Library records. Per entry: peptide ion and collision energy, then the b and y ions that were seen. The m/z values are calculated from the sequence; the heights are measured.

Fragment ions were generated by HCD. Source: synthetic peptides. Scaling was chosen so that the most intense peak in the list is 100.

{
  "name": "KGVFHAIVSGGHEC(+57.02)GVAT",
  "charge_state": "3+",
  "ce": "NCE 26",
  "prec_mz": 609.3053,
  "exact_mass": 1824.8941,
  "mz": [120.0655, 191.1026, 285.1634, 320.6819, 377.2239, 426.7581, 432.2605, 470.2742, 569.3195, 595.8251, 640.3566, 660.3464, 740.3617, 753.4406, 768.8724, 818.4067, 852.5090, 853.9252, 887.3676, 974.3996, 1073.4680],
  "intensity": [42.99, 29.00, 3.00, 9.00, 15.00, 10.00, 1.00, 3.00, 5.00, 6.00, 10.00, 7.00, 9.00, 7.00, 60.99, 100.00, 4.00, 58.98, 2.00, 6.00, 5.00],
  "ion": ["y1", "y2", "b5++", "b6++", "b7++", "b8++", "b4", "b9++", "b5", "b12++", "b6", "b13++", "b14++", "b7", "b15++", "b16++", "b8", "b17++", "y9", "y10", "y11"]
}

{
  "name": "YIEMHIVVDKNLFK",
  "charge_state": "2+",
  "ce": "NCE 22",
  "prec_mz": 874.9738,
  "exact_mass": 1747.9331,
  "mz": [147.1128, 277.1547, 294.1812, 521.3082, 606.8586, 649.4032, 672.3788, 674.2966, 728.3868, 736.9001, 764.4301, 787.3807, 801.9211, 863.4985, 886.4492, 962.5670, 985.5176, 1075.6510, 1100.5444, 1212.7100, 1455.7665],
  "intensity": [22.00, 27.00, 26.00, 30.00, 48.00, 79.98, 64.01, 85.99, 24.00, 100.00, 45.00, 99.02, 89.01, 56.01, 64.01, 85.99, 35.01, 52.98, 68.99, 37.01, 37.01],
  "ion": ["y1", "b2", "y2", "y4", "y10++", "y5", "y11++", "b5", "b12++", "y12++", "y6", "b6", "b13++", "y7", "b7", "y8", "b8", "y9", "b9", "y10", "b12"]
}

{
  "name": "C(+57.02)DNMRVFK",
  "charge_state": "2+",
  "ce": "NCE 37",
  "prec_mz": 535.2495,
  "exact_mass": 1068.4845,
  "mz": [147.1128, 276.0649, 294.1812, 339.1283, 388.6625, 390.1078, 393.2496, 397.7207, 455.2342, 521.1483, 549.3508, 677.2494, 680.3912, 776.3178, 794.4341, 909.4611, 923.3862],
  "intensity": [77.98, 34.01, 42.99, 49.00, 6.00, 24.00, 12.00, 13.00, 6.00, 9.00, 29.00, 100.00, 37.99, 30.00, 85.99, 72.02, 30.00],
  "ion": ["y1", "b2", "y2", "b5++", "b6++", "b3", "y3", "y6++", "y7++", "b4", "y4", "b5", "y5", "b6", "y6", "y7", "b7"]
}

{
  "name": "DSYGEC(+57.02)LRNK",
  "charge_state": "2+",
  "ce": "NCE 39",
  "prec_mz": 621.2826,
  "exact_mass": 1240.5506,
  "mz": [147.1128, 203.0663, 261.1557, 417.2568, 438.7214, 520.2531, 530.3409, 690.3716, 819.4141, 876.4356, 1039.4989],
  "intensity": [31.57, 12.28, 7.02, 10.53, 24.56, 15.78, 8.77, 35.08, 17.54, 100.00, 22.80],
  "ion": ["y1", "b2", "y2", "y3", "y7++", "y8++", "y4", "y5", "y6", "y7", "y8"]
}

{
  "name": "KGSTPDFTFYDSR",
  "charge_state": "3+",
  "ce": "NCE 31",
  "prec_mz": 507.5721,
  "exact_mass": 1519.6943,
  "mz": [175.1190, 262.1510, 270.6243, 344.1585, 374.2034, 377.1779, 417.7032, 540.2413, 586.2831, 687.3097, 733.3515, 788.3574, 834.3992, 935.4258, 981.4677, 1050.4528],
  "intensity": [6.00, 100.00, 6.00, 7.00, 14.00, 41.99, 5.00, 100.00, 64.01, 89.99, 43.99, 28.00, 29.00, 4.00, 8.00, 1.00],
  "ion": ["y1", "y2", "y4++", "y5++", "b4", "y3", "b8++", "y4", "b6", "y5", "b7", "y6", "b8", "y7", "b9", "y8"]
}

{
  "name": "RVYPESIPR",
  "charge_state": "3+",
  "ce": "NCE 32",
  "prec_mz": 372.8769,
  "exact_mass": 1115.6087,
  "mz": [136.5895, 175.1190, 210.1237, 256.1768, 272.1717, 349.6952, 419.2401, 472.2878, 645.3355, 698.3832, 732.3675],
  "intensity": [2.00, 64.99, 1.00, 24.00, 45.00, 3.00, 100.00, 50.98, 12.00, 3.00, 7.00],
  "ion": ["y2++", "y1", "b3++", "b2", "y2", "y6++", "b3", "y4", "b5", "y6", "b6"]
}

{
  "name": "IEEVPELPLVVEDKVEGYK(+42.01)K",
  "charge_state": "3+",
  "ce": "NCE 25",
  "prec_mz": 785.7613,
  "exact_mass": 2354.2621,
  "mz": [243.1339, 372.1765, 471.2449, 537.3031, 773.4298, 829.9718, 893.5091, 894.4931, 943.0195, 992.5537, 1057.0750, 1121.5963, 1137.5786, 1236.6471, 1545.8523],
  "intensity": [18.99, 28.00, 11.00, 1.00, 10.00, 5.00, 1.00, 2.00, 100.00, 9.00, 13.00, 3.00, 1.00, 3.00, 4.00],
  "ion": ["b2", "b3", "b4", "y4", "y13++", "y14++", "y7", "y15++", "y16++", "y17++", "y18++", "y19++", "y9", "y10", "y13"]
}

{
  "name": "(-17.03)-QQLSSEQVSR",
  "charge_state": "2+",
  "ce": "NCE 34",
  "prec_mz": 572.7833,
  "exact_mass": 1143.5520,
  "mz": [175.1190, 240.0979, 262.1510, 353.1819, 361.2194, 440.2140, 489.2780, 618.3206, 705.3526, 792.3846, 905.4687],
  "intensity": [35.01, 64.99, 37.99, 29.00, 21.00, 15.00, 31.01, 32.01, 71.00, 100.00, 21.00],
  "ion": ["y1", "b2", "y2", "b3", "y3", "b4", "y4", "y5", "y6", "y7", "y8"]
}

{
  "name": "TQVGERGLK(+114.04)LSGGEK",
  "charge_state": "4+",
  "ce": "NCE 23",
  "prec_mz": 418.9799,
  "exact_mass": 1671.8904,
  "mz": [147.1128, 230.1135, 239.1188, 295.6609, 329.1819, 333.1768, 361.8683, 399.5630, 416.7298, 428.5737, 429.9054, 448.9125, 473.2718, 477.2303, 481.9353, 524.6215, 542.2989, 579.8331, 590.3144, 598.8409, 644.3544, 672.8651, 832.4523],
  "intensity": [5.00, 58.01, 4.00, 3.00, 7.00, 5.00, 7.00, 13.00, 6.00, 5.00, 8.00, 18.99, 1.00, 64.01, 100.00, 5.00, 5.00, 1.00, 24.00, 1.00, 11.00, 40.99, 1.00],
  "ion": ["y1", "b2", "y5++", "y6++", "b3", "y3", "b9+++", "b10+++", "y7++", "b11+++", "y11+++", "y12+++", "y8++", "y5", "y13+++", "y14+++", "b9++", "y10++", "y6", "b10++", "y11++", "y12++", "y7"]
}

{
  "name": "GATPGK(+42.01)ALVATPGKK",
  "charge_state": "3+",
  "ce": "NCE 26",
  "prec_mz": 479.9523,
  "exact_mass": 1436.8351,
  "mz": [129.0659, 147.1128, 215.1446, 230.1135, 350.7213, 429.2820, 527.8346, 530.3297, 556.3453, 601.3668, 604.8717, 655.3956, 700.4352, 813.5193, 884.5564],
  "intensity": [6.00, 10.00, 2.00, 14.00, 5.00, 20.00, 2.00, 11.00, 4.00, 26.00, 100.00, 21.00, 13.00, 4.00, 6.00],
  "ion": ["b2", "y1", "y4++", "b3", "y7++", "y4", "y10++", "y5", "y11++", "y6", "y12++", "y13++", "y7", "y8", "y9"]
}